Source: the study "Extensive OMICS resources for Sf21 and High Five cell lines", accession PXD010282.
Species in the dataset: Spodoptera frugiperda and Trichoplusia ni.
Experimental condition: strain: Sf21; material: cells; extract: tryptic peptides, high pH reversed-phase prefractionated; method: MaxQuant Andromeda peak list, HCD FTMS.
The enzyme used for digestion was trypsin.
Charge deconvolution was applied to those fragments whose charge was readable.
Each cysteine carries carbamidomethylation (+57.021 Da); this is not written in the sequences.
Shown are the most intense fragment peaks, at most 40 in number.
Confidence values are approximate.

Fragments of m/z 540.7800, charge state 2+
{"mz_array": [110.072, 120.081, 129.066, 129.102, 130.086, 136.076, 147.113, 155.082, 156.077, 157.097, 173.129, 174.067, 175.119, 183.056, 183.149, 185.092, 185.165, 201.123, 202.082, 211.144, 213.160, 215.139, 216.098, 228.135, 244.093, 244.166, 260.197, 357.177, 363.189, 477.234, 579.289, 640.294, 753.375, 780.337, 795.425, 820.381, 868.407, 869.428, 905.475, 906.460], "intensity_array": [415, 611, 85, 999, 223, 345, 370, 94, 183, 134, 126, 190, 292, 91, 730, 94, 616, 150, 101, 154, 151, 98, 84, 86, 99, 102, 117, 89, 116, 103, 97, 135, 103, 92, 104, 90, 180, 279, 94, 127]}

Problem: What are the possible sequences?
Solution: LVDIYNSEK [almost certain]

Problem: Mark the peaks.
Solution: {"y1": 147.113, "y3": 363.189, "y4": 477.234, "y5": 640.294, "y6": 753.375, "y7": 868.407, "b2": 213.160, "y1-H2O": 129.102, "y1-NH3": 130.086, "a2": 185.165, "immonium Y": 136.076}

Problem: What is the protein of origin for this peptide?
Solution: SFRICE_000122 (SFRICE_000122, A0A2H1W230, Spodoptera frugiperda), residues 4 to 12 (shared; other genes: 2).

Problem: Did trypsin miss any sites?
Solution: The peptide contains none.